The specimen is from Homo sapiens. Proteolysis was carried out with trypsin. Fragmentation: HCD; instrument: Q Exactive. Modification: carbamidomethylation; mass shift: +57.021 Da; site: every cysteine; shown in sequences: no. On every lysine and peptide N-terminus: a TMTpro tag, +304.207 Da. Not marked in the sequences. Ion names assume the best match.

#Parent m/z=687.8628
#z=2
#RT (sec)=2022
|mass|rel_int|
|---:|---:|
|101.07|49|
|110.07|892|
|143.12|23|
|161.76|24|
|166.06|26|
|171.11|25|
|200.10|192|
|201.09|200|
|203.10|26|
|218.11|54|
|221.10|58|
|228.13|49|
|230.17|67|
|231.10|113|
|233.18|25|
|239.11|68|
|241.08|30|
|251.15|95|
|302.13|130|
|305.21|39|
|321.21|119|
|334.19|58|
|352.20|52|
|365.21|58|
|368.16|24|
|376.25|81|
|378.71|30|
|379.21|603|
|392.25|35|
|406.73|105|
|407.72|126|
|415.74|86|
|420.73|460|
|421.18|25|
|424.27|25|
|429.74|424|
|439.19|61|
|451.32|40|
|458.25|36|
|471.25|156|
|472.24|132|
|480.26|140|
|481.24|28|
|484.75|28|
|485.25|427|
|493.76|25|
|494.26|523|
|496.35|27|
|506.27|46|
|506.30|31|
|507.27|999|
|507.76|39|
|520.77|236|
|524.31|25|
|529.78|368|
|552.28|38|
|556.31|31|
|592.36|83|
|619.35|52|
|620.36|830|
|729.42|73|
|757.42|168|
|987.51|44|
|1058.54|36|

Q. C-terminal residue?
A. Alanine, A.

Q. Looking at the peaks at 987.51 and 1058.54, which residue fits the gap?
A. The observed gap, 71.03, agrees with the residue mass of alanine (A), 71.04.

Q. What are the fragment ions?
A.
218.11 y2
392.25 b1
507.27 b2
620.36 b3
757.42 b4
429.74 b5^2
987.51 b6
494.26 b6^2
1058.54 b7
529.78 b7^2
200.10 y2-18
201.09 y2-17
420.73 b5-18^2
485.25 b6-18^2
520.77 b7-18^2
592.36 a3
729.42 a4
143.12 internal AV-28
171.11 internal AV
203.10 internal TE-28
221.10 internal HT-18
228.13 internal VQ
231.10 internal TE
239.11 internal HT
251.15 internal IH
302.13 internal TEA
334.19 internal IHT-18
352.20 internal IHT
368.16 internal HTE
439.19 internal HTEA
481.24 internal IHTE
101.07 immonium Q
110.07 immonium H
305.21 cleaved tag

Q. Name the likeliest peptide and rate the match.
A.
- SDIHTEAVQA: 99%

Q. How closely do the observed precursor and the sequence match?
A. By calculation the m/z is 687.8629, which means an error of -0.1 ppm.

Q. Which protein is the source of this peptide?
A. Disco-interacting protein 2 homolog B (DIP2B, Q9P265), residues 100 to 109.